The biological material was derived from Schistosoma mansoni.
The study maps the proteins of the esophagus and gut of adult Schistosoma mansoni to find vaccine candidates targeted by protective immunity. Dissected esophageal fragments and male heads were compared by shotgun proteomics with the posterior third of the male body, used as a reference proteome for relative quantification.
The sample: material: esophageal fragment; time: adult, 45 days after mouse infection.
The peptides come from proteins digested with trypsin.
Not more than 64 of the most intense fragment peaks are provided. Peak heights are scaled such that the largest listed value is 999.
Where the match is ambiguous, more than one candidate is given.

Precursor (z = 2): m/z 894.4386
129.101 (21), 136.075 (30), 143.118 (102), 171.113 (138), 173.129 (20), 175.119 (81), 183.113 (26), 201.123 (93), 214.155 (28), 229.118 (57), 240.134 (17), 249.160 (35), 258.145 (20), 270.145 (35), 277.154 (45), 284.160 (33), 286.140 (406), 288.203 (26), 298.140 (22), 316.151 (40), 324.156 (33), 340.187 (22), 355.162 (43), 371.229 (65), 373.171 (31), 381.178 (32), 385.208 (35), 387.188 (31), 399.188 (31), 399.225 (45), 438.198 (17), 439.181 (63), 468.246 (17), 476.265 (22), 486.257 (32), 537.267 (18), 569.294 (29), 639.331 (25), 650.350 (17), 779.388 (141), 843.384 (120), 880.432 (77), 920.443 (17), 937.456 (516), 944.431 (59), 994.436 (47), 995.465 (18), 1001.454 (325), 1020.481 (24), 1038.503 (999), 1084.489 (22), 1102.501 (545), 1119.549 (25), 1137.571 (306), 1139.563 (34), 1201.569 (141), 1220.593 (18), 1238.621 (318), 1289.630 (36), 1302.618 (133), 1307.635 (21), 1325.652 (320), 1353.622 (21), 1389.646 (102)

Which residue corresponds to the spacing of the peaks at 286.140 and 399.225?
The step is 113.085; leucine or isoleucine (L/I) has residue mass 113.084 and matches it.

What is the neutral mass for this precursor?
1786.863 Da, found by subtracting 1.00728 from the m/z and multiplying the difference by 2.

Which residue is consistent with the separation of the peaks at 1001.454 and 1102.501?
The gap amounts to 101.047; the matching residue is threonine (T) at residue mass 101.048.

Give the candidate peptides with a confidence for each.
GLDLSTVTGTGM(+15.99)YGMIR (99%)

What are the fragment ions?
| m/z | ion |
|---|---|
| 175.119 | y1 |
| 288.203 | y2 |
| 476.265 | y4 |
| 639.331 | y5 |
| 843.384 | y7 |
| 944.431 | y8 |
| 1001.454 | y9 |
| 1102.501 | y10 |
| 1201.569 | y11 |
| 1302.618 | y12 |
| 1389.646 | y13 |
| 171.113 | b2 |
| 286.140 | b3 |
| 399.225 | b4 |
| 486.257 | b5 |
| 779.388 | y7-CH4SO |
| 880.432 | y8-CH4SO |
| 937.456 | y9-CH4SO |
| 1038.503 | y10-CH4SO |
| 1084.489 | y10-H2O |
| 1137.571 | y11-CH4SO |
| 1238.621 | y12-CH4SO |
| 1325.652 | y13-CH4SO |
| 468.246 | b5-H2O |
| 569.294 | b6-H2O |
| 143.118 | a2 |
| 258.145 | a3 |
| 371.229 | a4 |
| 298.140 | internal-DLS-H2O |
| 316.151 | internal-DLS |
| 136.075 | Imm-Y |